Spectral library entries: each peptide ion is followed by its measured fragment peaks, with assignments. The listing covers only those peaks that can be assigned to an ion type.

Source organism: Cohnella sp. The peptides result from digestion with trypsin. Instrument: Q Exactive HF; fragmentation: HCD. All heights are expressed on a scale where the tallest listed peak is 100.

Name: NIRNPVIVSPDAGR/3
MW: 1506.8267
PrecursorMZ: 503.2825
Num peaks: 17
112.088 13 imm(R-17)
158.093 13 y1-17
175.120 86 y1
200.140 27 a2
228.134 21 b2
258.133 44 y5^2
298.170 25 b5^2
303.180 56 y3
347.704 24 b6^2
418.206 18 y4
498.283 100 b4
515.258 78 y5
602.289 90 y6
694.400 90 b6
701.357 72 y7
807.487 48 b7
814.443 94 y8
Confidence in the match: very high, 99%

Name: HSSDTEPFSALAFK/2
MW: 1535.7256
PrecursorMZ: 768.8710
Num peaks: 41
102.055 5 imm(E)
110.072 100 imm(H)
120.081 36 imm(F)
129.103 26 y1-18
130.087 12 y1-17
147.113 28 y1
185.129 4 int(AL)
191.118 9 int(AF-28)
197.103 9 a2
207.087 5 b2-18
219.113 6 int(AF)
225.099 56 b2
256.166 4 int(ALA)
294.182 31 y2
365.219 15 y3
409.152 4 b4-18
427.157 12 b4
451.186 5 b8^2
478.303 10 y4
485.699 9 b9-18^2
494.704 5 b9^2
521.216 21 b10-18^2
549.339 5 y5
586.760 3 b11^2
636.364 8 y6
639.236 9 b6-18
657.243 19 b6
759.868 42 precursor-18^2
880.494 32 y8
970.401 4 b9-18
988.395 5 b9
991.518 10 y9-18
1041.422 6 b10-18
1059.436 16 b10
1110.574 8 y10
1172.514 9 b11
1225.570 9 b12-18
1243.564 16 b12
1294.638 4 y12-18
1312.649 26 y12
1399.672 25 y13
Confidence in the match: very high, 99%

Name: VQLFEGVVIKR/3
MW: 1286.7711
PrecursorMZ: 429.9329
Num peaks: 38
101.071 5 imm(Q)
102.055 9 imm(E)
120.081 100 imm(F)
175.120 41 y1
185.165 6 int(VI-28)
187.070 5 int(EG)
200.139 9 a2
211.108 39 b2-17
213.161 4 int(VI)
214.156 21 int(QL-28)
228.135 67 b2
233.165 73 int(LF-28)
242.151 8 int(QL)
249.124 21 int(FE-28)
258.187 5 y4^2
261.160 31 int(LF)
277.118 26 int(FE)
303.213 19 y2
316.527 7 y8^3
334.140 13 int(FEG)
336.233 15 y6^2
341.218 5 b3
391.747 17 y7-18^2
400.752 28 y7^2
416.301 29 y3
474.289 59 y8^2
515.367 56 y4
530.831 46 y9^2
585.857 23 y10-18^2
586.350 46 y10-17^2
594.861 5 y10^2
614.433 9 y5
657.320 5 b6-17
671.458 86 y6
782.490 8 y7-18
783.475 4 y7-17
800.502 82 y7
947.567 37 y8
Confidence in the match: very high, 99%